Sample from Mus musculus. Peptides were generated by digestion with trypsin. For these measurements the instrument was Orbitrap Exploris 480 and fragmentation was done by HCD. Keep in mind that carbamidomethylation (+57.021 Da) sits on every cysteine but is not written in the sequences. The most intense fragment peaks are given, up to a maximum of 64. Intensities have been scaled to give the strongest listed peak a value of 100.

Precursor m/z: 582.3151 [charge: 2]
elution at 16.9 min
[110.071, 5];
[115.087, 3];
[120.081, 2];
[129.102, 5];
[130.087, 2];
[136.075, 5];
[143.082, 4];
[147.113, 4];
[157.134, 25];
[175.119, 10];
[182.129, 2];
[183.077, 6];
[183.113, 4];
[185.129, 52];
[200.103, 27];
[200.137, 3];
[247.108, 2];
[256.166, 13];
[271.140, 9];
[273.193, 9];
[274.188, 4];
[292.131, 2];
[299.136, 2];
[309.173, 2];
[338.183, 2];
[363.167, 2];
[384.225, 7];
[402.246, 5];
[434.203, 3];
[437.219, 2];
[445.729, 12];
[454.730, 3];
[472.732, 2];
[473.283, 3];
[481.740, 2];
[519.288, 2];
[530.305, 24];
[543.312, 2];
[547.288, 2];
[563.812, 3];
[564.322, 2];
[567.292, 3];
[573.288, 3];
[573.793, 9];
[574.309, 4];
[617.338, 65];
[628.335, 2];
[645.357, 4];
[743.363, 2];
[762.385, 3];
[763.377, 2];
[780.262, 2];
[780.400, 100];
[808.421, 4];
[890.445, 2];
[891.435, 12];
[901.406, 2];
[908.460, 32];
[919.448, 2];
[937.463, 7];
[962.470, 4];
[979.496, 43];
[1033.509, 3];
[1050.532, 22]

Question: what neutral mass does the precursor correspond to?
From (m/z − 1.00728) × 2 we get 1162.616 Da.

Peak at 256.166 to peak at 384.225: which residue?
Measured gap 128.059 versus residue mass 128.059: a match to glutamine (Q).

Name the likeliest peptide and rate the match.
IAAQYSGAQVR
Probability correct: 99%

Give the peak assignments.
[(115.09, "internal-AA-CO"), (136.08, "Y immonium"), (143.08, "internal-AA"), (157.13, "a2"), (175.12, "y1"), (185.13, "b2"), (200.10, "internal-AQ"), (256.17, "b3"), (271.14, "internal-AAQ"), (274.19, "y2"), (292.13, "internal-QY"), (309.17, "y6++"), (363.17, "internal-AQY"), (384.23, "b4"), (402.25, "y3"), (434.20, "internal-AAQY"), (445.73, "y8-H2O++"), (454.73, "y8++"), (473.28, "y4"), (481.74, "y9-NH3++"), (530.31, "y5"), (547.29, "b5"), (617.34, "y6"), (762.39, "b8"), (763.38, "y7-NH3"), (780.40, "y7"), (890.45, "b9"), (891.44, "y8-NH3"), (908.46, "y8"), (962.47, "y9-NH3"), (979.50, "y9"), (1033.51, "y10-NH3"), (1050.53, "y10")]

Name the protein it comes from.
Elongation factor 1-gamma (Eef1g, Q9D8N0), residues 20 to 30.